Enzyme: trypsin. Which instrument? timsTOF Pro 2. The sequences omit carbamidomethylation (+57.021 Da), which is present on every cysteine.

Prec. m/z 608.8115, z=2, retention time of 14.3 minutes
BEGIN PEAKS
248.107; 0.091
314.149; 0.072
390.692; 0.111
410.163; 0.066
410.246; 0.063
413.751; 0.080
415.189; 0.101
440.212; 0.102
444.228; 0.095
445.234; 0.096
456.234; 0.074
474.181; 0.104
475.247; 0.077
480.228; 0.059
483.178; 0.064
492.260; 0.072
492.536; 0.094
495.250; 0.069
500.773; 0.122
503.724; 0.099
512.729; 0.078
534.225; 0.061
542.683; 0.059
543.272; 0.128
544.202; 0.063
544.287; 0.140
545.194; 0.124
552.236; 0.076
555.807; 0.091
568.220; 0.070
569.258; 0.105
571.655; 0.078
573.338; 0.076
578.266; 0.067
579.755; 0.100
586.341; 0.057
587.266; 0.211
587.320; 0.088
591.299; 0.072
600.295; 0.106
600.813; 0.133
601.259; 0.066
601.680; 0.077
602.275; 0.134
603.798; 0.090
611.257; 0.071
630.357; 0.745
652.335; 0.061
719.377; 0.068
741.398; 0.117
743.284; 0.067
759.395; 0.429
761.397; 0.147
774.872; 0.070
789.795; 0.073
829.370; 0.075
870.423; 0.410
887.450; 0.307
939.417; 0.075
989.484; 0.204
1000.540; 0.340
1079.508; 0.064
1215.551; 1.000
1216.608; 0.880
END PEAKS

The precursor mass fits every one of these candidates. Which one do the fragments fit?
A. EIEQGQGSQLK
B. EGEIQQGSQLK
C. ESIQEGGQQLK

ESIQEGGQQLK, option C. Matched b and y ion counts: 2 for A, 2 for B and 10 for C.

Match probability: 0.99
Ions assigned:
440.212 b4-H2O
444.228 y8^2
492.260 y9-NH3^2
500.773 y9^2
544.287 y10^2
569.258 b5-H2O
573.338 y5
587.266 b5
600.295 parent-NH3^2
630.357 y6
741.398 y7-H2O
759.395 y7
829.370 b8
870.423 y8-NH3
887.450 y8
939.417 b9-H2O
1000.540 y9
1216.608 parent